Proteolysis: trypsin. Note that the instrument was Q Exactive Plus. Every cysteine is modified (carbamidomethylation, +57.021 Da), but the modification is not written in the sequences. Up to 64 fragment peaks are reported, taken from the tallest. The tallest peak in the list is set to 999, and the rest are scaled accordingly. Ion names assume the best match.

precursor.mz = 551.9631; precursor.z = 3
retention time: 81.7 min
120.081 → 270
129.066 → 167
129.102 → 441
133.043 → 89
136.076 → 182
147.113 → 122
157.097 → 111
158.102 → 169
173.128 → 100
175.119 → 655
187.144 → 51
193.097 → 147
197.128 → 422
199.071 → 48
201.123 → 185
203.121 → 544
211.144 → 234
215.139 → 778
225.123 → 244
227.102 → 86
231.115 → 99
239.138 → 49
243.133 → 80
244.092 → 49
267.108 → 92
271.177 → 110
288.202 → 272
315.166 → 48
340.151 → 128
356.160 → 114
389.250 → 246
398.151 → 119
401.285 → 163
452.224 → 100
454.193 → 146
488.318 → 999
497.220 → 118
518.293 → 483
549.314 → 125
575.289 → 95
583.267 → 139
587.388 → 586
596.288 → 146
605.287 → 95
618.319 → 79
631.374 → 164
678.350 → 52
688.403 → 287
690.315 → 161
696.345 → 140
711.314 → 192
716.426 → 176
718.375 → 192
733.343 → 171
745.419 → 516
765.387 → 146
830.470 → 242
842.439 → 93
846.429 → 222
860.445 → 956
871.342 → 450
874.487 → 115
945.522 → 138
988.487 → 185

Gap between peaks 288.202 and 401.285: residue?
Gap of 113.083 observed, consistent with residue mass 113.084 for leucine or isoleucine (L/I).

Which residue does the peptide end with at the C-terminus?
It is arginine (R).

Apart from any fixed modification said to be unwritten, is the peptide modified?
No, there is none to report.

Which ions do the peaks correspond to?
y1: 175.119
y2-NH3: 271.177
y2: 288.202
b3: 315.166
int EHM: 398.151
y3: 401.285
b4: 452.224
y4: 488.318
b5: 583.267
y5: 587.388
b6: 696.345
y6: 716.426
y7: 830.470

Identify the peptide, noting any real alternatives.
GKEHMIQNEVSILR (0.99)